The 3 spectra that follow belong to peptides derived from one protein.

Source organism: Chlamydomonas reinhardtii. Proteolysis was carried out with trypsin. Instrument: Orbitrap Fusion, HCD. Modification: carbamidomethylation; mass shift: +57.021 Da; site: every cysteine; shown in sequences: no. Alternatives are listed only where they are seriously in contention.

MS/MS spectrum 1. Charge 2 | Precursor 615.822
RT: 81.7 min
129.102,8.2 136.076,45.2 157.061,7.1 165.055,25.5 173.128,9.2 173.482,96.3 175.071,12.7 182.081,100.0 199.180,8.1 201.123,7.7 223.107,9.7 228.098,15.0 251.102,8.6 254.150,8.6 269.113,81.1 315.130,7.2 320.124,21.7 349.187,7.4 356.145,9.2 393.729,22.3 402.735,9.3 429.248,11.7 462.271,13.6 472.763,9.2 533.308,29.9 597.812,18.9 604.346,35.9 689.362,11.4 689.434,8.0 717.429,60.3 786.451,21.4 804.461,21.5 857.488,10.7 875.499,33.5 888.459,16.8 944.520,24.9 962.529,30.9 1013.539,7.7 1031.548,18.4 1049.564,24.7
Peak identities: 182.081 is y1 | 269.113 is y2 | 717.429 is b7 | 136.076 is imm(Y) | 604.346 is b6 | 875.499 is b9 | 962.529 is b10 | 533.308 is b5 | 944.520 is b10-H2O | 1049.564 is b11 | 393.729 is b8-H2O^2 | 804.461 is b8 | 786.451 is b8-H2O | 1031.548 is b11-H2O | 462.271 is b4 | 175.071 is internal-SS | 429.248 is b9-H2O^2 | 857.488 is b9-H2O | 402.735 is b8^2 | 173.128 is internal-LS-CO | 472.763 is b10-H2O^2 | 356.145 is y3 | 251.102 is y2-H2O | 689.434 is a7 | 201.123 is internal-LS | 349.187 is b3 | 157.061 is internal-SS-H2O
Leading candidate: KGYLAALSASSY (very high, 99%)

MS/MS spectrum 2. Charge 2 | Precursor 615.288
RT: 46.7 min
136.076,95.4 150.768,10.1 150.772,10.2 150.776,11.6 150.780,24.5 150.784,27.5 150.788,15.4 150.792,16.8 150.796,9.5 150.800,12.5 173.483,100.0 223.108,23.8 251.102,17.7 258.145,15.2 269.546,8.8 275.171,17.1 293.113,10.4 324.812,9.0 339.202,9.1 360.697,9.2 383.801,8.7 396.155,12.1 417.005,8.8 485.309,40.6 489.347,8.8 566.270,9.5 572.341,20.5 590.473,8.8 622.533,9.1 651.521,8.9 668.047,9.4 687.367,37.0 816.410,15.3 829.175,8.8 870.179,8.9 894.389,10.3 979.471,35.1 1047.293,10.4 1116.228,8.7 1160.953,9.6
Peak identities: 136.076 is imm(Y) | 485.309 is y4 | 687.367 is y6 | 979.471 is y8 | 223.108 is a2 | 572.341 is y5 | 251.102 is b2 | 275.171 is y2 | 816.410 is y7 | 258.145 is y2-NH3 | 396.155 is b3-H2O | 293.113 is internal-YE | 339.202 is internal-PIQ
Leading candidate: YSYEN[Deamidated]SPIQK (very high, 99%)

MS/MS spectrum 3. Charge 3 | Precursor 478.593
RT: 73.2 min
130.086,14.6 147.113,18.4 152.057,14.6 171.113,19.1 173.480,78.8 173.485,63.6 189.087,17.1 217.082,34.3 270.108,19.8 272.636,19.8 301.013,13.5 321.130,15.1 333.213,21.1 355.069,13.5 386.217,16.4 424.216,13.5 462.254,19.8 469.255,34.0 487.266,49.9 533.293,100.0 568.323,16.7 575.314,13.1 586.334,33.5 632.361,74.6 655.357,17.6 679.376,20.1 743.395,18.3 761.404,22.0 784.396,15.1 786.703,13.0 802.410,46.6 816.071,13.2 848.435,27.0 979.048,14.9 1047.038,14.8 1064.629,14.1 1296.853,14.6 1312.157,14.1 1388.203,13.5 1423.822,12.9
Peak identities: 533.293 is y5 | 632.361 is y6 | 487.266 is b4 | 802.410 is b7 | 217.082 is internal-SE | 469.255 is b4-H2O | 586.334 is b5 | 848.435 is y8 | 761.404 is y7 | 333.213 is y3 | 462.254 is y4 | 171.113 is internal-VA | 147.113 is y1 | 743.395 is y7-H2O | 655.357 is b6-H2O | 189.087 is internal-SE-CO | 568.323 is b5-H2O | 386.217 is b3 | 784.396 is b7-H2O | 130.086 is y1-NH3
Leading candidate: KAWTVSEVAESVK (very high, 99%)

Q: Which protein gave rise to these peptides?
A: Uncharacterized protein (CHLRE_06g294950v5, A0A2K3DQI2).

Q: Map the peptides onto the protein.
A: KAWTVSEVAESVK (176-188), KGYLAALSASSY (217-228), YSYENSPIQK (317-326).

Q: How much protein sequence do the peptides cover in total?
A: Sequence coverage is 9% (35 of 374 residues).